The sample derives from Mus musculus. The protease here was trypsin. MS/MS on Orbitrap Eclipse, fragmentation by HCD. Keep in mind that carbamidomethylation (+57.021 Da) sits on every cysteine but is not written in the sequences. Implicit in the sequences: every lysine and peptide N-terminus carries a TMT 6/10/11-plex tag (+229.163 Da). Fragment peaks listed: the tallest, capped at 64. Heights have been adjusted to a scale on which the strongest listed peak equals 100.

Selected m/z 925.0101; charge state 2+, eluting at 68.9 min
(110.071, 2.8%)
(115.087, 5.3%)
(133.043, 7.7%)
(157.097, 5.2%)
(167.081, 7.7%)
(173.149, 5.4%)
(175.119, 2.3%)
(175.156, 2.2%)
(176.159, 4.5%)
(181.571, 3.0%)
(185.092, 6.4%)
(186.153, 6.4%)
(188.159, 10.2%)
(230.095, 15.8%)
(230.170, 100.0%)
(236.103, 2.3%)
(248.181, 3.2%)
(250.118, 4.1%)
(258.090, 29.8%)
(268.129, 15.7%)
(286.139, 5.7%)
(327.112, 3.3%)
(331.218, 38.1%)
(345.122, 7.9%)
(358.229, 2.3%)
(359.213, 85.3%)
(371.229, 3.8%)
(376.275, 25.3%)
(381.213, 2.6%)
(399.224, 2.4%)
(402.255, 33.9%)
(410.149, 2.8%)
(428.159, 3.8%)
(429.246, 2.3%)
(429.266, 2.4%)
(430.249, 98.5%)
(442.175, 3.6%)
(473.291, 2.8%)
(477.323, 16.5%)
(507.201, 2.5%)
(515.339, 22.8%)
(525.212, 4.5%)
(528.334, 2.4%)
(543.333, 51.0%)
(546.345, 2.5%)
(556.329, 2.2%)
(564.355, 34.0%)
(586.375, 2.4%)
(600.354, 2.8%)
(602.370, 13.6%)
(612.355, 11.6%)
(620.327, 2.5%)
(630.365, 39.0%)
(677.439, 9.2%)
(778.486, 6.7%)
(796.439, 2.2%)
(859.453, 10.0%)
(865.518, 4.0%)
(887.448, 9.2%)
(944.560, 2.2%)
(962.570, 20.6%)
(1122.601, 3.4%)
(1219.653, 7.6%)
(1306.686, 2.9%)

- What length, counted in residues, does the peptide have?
  Its length is 13 residues.

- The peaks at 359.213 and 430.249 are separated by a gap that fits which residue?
  Between the peaks lies a gap of 71.036, matching alanine (A), for which the residue mass is 71.037.

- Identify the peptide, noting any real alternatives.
    EALSPCPSTISTK (99%)

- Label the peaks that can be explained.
  133.04 immonium C(cam) | 157.10 internal-SP-CO | 167.08 internal-SP-H2O | 185.09 internal-SP | 230.10 internal-PC-CO | 230.17 whole tag | 258.09 internal-PC | 268.13 internal-PST-H2O | 286.14 internal-PST | 327.11 internal-SPC-H2O | 331.22 a1 | 345.12 internal-SPC | 359.21 b1 | 376.28 y1 | 399.22 internal-PSTI | 402.26 a2 | 430.25 b2 | 442.18 internal-SPCP | 477.32 y2 | 515.34 a3 | 543.33 b3 | 546.35 y3-H2O | 564.36 y3 | 602.37 a4 | 612.36 b4-H2O | 630.37 b4 | 677.44 y4 | 778.49 y5 | 859.45 a6 | 865.52 y6 | 887.45 b6 | 944.56 y7-H2O | 962.57 y7 | 1122.60 y8 | 1219.65 y9 | 1306.69 y10

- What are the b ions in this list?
  b1, b2, b3, b4 and b6.

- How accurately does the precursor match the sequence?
  The error is -0.6 ppm, given a calculated m/z of 925.0107.

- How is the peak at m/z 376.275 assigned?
  At m/z 376.275: y1, corresponding to the last residue (K), charge 1+.

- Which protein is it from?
  Calmodulin-regulated spectrin-associated protein 2 (Camsap2, Q8C1B1), residues 644 to 656.